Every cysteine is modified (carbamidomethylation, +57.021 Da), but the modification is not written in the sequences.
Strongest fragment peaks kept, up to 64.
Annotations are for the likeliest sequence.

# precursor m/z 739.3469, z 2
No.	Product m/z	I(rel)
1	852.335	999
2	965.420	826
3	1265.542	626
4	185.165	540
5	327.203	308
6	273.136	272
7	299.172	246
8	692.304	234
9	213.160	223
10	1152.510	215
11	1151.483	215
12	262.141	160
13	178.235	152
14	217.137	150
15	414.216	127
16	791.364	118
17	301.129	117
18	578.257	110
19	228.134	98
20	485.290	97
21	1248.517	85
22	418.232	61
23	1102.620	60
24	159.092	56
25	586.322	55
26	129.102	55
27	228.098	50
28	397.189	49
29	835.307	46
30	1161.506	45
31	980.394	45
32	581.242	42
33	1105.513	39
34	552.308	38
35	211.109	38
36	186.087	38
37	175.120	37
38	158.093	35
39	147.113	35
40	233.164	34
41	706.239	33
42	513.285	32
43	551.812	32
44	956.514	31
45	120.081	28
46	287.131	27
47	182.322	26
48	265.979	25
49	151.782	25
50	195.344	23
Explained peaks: 147.113 = y1 | 262.141 = y2 | 418.232 = y4 | 578.257 = y5 | 692.304 = y6 | 852.335 = y7 | 965.420 = y8 | 1265.542 = y10 | 213.160 = b2 | 327.203 = b3 | 513.285 = b4 | 129.102 = y1-H2O | 835.307 = y7-NH3 | 1248.517 = y10-NH3 | 185.165 = a2 | 485.290 = a4 | 228.134 = IN internal | 273.136 = NW-CO internal | 301.129 = NW internal | 414.216 = INW internal | 159.092 = immonium W
Peptide candidates: {"VINWICNCGVDK": "almost certain"}
Modifications: only the fixed ones
Formula: C63H100N18O19S2
Error: -4.1 ppm
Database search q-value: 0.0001
Protein: Protein-lysine N-methyltransferase LOC113508940 (LOC113508940, A0A7E5X5C5)
Taxon: Trichoplusia ni
Measured neutral mass: 1476.679 Da
Order taken from the database: V1-I2, G9-V10

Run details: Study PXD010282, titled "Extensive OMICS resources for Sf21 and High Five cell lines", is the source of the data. Species listed for the study: Spodoptera frugiperda and Trichoplusia ni. Sample conditions: strain: High Five; material: cells; extract: tryptic peptides, high pH reversed-phase prefractionated; method: MaxQuant Andromeda peak list, HCD FTMS. Digest: trypsin. Fragment m/z values are singly charged equivalents where a charge could be assigned, and as recorded otherwise.